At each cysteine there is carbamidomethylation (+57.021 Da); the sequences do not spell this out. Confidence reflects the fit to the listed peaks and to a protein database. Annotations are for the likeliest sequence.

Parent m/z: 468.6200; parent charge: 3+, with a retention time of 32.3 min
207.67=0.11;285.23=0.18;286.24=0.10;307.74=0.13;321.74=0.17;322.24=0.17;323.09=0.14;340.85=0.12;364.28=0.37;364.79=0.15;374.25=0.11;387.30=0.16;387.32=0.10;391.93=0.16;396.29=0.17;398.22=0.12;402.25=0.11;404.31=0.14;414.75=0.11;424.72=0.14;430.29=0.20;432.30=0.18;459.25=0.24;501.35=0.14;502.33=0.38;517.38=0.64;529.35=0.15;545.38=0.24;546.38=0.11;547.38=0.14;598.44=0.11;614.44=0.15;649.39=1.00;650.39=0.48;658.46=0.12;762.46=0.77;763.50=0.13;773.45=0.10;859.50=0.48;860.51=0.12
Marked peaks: {"387.30": "y3 +RVL", "502.33": "y4 +D", "649.39": "y5 +F", "762.46": "y6 +L", "859.50": "y7 +P", "430.29": "y7++", "285.23": "b2 +RK", "432.30": "b3 +F", "545.38": "b4 +L", "321.74": "b5++ +P", "404.31": "a3", "517.38": "a4", "546.38": "b4 isotope", "650.39": "y5 isotope", "763.50": "y6 isotope", "860.51": "y7 isotope"}
Candidate sequences: {"RKFLPLFDRVL": 0.99}
Calculated monoisotopic mass: 1402.8449 Da | Intensity explained: 61% | Cleavages seen: 7 of 10 | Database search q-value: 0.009 | Protein match: 10 kDa heat shock protein, mitochondrial (HSPE1, P61604) | Observed mass: 1402.838 Da

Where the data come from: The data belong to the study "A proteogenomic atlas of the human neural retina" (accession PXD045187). Sample: Homo sapiens. Experimental condition: material: neural retina; clinical group: healthy (no visual impairment). Digestion of the proteins employed chymotrypsin. The mass spectrometer used for acquisition was timsTOF Pro 2. Low-resolution MS/MS; allow 0.5 m/z on fragment masses.